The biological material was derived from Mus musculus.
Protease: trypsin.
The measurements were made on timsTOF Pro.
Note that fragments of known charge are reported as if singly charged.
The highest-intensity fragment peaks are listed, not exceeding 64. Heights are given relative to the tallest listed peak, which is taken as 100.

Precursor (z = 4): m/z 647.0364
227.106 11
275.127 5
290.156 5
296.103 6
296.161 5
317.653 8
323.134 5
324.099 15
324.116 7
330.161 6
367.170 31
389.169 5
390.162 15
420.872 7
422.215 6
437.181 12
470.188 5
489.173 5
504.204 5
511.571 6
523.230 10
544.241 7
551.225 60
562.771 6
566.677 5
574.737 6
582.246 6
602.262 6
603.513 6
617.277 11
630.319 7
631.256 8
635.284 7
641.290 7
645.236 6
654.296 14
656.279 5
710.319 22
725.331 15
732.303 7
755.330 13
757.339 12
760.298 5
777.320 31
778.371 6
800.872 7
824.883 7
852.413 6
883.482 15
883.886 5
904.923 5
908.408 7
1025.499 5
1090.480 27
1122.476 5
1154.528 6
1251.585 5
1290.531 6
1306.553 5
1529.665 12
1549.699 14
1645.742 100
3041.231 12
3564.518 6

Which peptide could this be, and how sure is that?
YC(cam)LNPEYPELSEPTHNHHPHN
Match probability: 0.99

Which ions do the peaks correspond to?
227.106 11 unknown
275.127 5 unknown
290.156 5 unknown
296.103 6 a2
296.161 5 unknown
317.653 8 unknown
323.134 5 unknown
324.099 15 b2
324.116 7 unknown
330.161 6 internal-ELS
367.170 31 y3
389.169 5 internal-HNH
390.162 15 internal-PEY
420.872 7 unknown
422.215 6 unknown
437.181 12 b3
470.188 5 unknown
489.173 5 unknown
504.204 5 internal-NPEY
511.571 6 unknown
523.230 10 a4
544.241 7 unknown
551.225 60 b4
562.771 6 unknown
566.677 5 unknown
574.737 6 unknown
582.246 6 unknown
602.262 6 unknown
603.513 6 unknown
617.277 11 unknown
630.319 7 unknown
631.256 8 b5-17
635.284 7 unknown
641.290 7 y5
645.236 6 unknown
654.296 14 unknown
656.279 5 unknown
710.319 22 y12^2
725.331 15 unknown
732.303 7 unknown
755.330 13 y6
757.339 12 unknown
760.298 5 b6-17
777.320 31 b6
778.371 6 unknown
800.872 7 unknown
824.883 7 unknown
852.413 6 unknown
883.482 15 unknown
883.886 5 unknown
904.923 5 y15^2
908.408 7 unknown
1025.499 5 unknown
1090.480 27 y9
1122.476 5 unknown
1154.528 6 unknown
1251.585 5 unknown
1290.531 6 unknown
1306.553 5 y11
1529.665 12 unknown
1549.699 14 unknown
1645.742 100 y14
3041.231 12 unknown
3564.518 6 unknown

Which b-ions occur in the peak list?
b2, b3, b4 and b6.

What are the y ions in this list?
y3, y5, y6, y9, y11, y12, y14 and y15.

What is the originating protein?
Calponin-1 (Cnn1, Q08091), residues 272 to 292.

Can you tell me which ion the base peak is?
The m/z 1645.742 peak is y14, meaning the last 14 residues (PELSEPTHNHHPHN), charge 1+.